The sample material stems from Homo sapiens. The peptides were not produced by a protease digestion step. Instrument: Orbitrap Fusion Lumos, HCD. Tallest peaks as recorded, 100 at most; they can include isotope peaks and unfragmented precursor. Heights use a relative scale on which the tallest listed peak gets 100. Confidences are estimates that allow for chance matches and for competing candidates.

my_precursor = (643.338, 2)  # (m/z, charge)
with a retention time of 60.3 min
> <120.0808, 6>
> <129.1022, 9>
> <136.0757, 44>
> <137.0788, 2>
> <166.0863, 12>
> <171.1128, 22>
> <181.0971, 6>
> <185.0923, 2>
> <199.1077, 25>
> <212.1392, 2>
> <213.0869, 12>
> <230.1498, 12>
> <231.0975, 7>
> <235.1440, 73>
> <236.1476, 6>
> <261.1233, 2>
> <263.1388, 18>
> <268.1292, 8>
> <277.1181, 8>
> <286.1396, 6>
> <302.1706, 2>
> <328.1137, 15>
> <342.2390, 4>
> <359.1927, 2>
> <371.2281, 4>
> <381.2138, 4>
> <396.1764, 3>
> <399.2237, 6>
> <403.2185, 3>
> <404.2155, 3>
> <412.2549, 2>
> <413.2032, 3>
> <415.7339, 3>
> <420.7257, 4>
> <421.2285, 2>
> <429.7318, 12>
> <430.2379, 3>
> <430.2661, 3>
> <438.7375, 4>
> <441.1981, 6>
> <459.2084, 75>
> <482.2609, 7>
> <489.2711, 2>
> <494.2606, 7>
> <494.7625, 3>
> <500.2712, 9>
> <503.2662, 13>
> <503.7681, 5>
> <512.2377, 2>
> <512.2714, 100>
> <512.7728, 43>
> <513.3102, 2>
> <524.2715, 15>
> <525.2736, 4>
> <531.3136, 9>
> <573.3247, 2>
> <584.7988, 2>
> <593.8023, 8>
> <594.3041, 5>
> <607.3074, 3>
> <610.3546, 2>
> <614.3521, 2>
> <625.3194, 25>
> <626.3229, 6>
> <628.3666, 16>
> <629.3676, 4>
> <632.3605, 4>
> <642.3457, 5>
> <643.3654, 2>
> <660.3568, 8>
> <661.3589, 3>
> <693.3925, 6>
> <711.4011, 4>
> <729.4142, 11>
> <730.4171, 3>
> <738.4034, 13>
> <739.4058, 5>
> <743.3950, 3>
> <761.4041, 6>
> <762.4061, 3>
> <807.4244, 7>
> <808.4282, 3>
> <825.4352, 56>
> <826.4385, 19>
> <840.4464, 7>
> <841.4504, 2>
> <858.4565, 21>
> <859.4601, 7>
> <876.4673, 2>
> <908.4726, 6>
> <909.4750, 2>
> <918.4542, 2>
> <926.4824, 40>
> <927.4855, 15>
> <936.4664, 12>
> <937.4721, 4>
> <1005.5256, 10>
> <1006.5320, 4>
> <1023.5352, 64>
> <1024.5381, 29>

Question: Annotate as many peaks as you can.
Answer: imm(F) = 120.0808, imm(Y) = 136.0757, imm(Y) isotope = 137.0788, y1 = 166.0863, internal-PT-28 = 171.1128, internal-PT-18 = 181.0971, internal-PT = 199.1077, internal-TK-18 = 212.1392, internal-TE-18 = 213.0869, internal-TK = 230.1498, internal-TE = 231.0975, a2 = 235.1440, a2 isotope = 236.1476, internal-YP = 261.1233, b2 = 263.1388, internal-PTS-18 = 268.1292, y2-18 = 277.1181, internal-PTS = 286.1396, internal-TSL = 302.1706, internal-KTE = 359.1927, y3 = 396.1764, internal-PTSL = 399.2237, internal-TSLT = 403.2185, y7-18^2 = 404.2155, internal-SLTK = 430.2661, internal-PTSLT = 500.2712, y9-18^2 = 503.2662, y9-18^2 isotope = 503.7681, y9^2 = 512.2714, y9^2 isotope = 512.7728, y4 = 524.2715, y4 isotope = 525.2736, y10-18^2 = 584.7988, y10^2 = 593.8023, y10^2 isotope = 594.3041, y5-18 = 607.3074, y5 = 625.3194, y5 isotope = 626.3229, internal-PTSLTK = 628.3666, internal-PTSLTK isotope = 629.3676, y6 = 738.4034, y6 isotope = 739.4058, y7-18 = 807.4244, y7-18 isotope = 808.4282, y7 = 825.4352, y7 isotope = 826.4385, y8-18 = 908.4726, y8-18 isotope = 909.4750, y8 = 926.4824, y8 isotope = 927.4855, y9-18 = 1005.5256, y9-18 isotope = 1006.5320, y9 = 1023.5352, y9 isotope = 1024.5381

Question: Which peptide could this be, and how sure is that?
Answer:
  VYPTSLTKTEF, 0.99

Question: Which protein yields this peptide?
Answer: UDP-glucuronosyltransferase 2B10 (UGT2B10, P36537), residues 75 to 85; it is shared, with other genes numbering 2.